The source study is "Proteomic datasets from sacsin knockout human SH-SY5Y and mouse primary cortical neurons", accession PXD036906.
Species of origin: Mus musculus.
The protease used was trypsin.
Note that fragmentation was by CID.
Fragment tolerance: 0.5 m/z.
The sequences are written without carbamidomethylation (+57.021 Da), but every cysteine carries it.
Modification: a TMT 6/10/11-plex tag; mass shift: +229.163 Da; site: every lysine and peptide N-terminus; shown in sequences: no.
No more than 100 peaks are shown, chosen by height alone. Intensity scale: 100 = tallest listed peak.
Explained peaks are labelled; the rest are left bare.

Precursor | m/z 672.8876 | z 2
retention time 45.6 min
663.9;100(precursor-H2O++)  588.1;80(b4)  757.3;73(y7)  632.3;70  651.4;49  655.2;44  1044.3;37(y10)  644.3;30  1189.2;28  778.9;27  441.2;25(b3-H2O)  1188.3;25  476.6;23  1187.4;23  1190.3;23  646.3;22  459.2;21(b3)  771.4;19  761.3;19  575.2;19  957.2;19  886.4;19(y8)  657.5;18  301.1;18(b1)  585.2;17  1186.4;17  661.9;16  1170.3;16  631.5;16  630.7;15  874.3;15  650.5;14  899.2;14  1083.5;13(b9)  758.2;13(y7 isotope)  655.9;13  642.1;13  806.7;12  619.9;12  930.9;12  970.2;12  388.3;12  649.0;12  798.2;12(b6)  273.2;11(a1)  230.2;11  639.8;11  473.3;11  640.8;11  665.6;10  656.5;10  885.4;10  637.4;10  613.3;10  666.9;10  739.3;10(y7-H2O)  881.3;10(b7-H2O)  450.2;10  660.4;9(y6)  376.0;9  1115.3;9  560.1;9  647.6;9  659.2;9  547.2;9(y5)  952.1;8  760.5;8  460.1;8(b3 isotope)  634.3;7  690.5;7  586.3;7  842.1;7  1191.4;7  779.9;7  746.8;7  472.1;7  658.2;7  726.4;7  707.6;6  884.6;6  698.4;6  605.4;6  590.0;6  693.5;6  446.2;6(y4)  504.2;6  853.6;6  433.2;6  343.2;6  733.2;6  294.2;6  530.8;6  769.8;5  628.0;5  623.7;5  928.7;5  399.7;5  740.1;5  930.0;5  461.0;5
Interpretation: ASAEPLTALSR [high, 99%]
Modifications: only the fixed ones
Precursor mass error: -0.4 ppm
Matched intensity: 31%
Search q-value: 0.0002